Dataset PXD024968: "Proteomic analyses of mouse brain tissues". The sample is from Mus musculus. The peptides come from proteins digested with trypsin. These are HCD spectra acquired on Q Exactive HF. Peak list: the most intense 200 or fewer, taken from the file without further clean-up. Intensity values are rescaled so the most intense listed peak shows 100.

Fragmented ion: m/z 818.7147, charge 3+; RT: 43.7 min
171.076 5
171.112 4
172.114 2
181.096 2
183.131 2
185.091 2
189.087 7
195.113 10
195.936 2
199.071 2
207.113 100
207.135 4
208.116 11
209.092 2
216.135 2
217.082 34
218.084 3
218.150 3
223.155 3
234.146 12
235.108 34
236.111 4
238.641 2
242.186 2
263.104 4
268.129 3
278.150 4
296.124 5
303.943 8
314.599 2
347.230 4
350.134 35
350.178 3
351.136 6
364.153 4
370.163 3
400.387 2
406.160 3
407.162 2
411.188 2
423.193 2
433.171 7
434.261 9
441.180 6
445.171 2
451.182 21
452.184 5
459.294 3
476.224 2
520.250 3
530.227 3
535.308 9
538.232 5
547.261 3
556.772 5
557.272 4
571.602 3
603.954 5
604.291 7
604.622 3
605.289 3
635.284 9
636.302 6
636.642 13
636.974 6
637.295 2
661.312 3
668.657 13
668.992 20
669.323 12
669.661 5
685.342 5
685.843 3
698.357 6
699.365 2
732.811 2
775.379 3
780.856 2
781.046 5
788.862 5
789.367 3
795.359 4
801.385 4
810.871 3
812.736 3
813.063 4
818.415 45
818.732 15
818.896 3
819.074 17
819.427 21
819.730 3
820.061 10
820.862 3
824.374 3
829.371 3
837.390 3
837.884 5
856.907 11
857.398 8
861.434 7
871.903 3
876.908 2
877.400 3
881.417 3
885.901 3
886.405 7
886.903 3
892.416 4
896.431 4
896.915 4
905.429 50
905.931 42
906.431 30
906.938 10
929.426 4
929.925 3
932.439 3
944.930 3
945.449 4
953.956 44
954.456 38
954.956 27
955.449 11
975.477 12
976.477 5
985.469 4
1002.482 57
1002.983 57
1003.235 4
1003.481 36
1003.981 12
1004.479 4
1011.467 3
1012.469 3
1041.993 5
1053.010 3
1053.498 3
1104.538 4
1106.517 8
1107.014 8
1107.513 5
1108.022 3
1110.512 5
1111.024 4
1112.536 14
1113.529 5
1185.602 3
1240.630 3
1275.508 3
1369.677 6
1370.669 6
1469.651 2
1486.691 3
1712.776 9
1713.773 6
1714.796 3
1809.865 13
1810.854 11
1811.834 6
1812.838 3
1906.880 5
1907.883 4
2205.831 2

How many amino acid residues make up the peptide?
Residue count: 21.

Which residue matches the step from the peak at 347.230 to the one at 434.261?
A gap of 87.031 fits serine (S), residue mass 87.032.

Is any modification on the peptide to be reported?
Negative.

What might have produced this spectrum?
SFDTPPPPMDEKHNYYTSISK
Conf.: 0.99

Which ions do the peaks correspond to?
int. TS-18 = 171.076 | int. TS = 189.087 | int. PP = 195.113 | int. DT-18 = 199.071 | a2 = 207.113 | a2 M+1 = 208.116 | y2-18 = 216.135 | int. DT = 217.082 | int. DT M+1 = 218.084 | y2 = 234.146 | b2 = 235.108 | b2 M+1 = 236.111 | int. FD = 263.104 | y3 = 347.230 | b3 = 350.134 | b3 M+1 = 351.136 | int. FDT = 364.153 | int. DTPP = 411.188 | b4-18 = 433.171 | y4 = 434.261 | int. NYY = 441.180 | b4 = 451.182 | b4 M+1 = 452.184 | b5-18 = 530.227 | y5 = 535.308 | int. PPPMD = 538.232 | y9^2 = 556.772 | y9^2 M+1 = 557.272 | int. PPPPMD = 635.284 | y11^2 = 685.342 | y11^2 M+1 = 685.843 | y14^2 = 856.907 | y7 = 861.434 | y15-18^2 = 896.431 | y15-17^2 = 896.915 | y15^2 = 905.429 | y15^2 M+1 = 905.931 | y15^2 M+2 = 906.431 | y15^2 M+3 = 906.938 | y16-17^2 = 945.449 | y16^2 = 953.956 | y16^2 M+1 = 954.456 | y16^2 M+2 = 954.956 | y16^2 M+3 = 955.449 | y8 = 975.477 | y8 M+1 = 976.477 | y17^2 = 1002.482 | y17^2 M+1 = 1002.983 | y17^2 M+2 = 1003.481 | y17^2 M+3 = 1003.981 | y18^2 = 1053.010 | y19^2 = 1110.512 | y9 = 1112.536 | y10 = 1240.630 | y11 = 1369.677 | y11 M+1 = 1370.669 | y14 = 1712.776 | y14 M+1 = 1713.773 | y15 = 1809.865 | y15 M+1 = 1810.854 | y16 = 1906.880 | y16 M+1 = 1907.883

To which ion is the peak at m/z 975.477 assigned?
The ion y8 gives the peak at m/z 975.477; it corresponds to the last 8 residues (NYYTSISK), charge 1+.

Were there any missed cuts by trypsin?
1; cleavage was missed after K12.

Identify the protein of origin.
Phosphoglycerate mutase 2 (Pgam2, O70250), residues 118 to 138.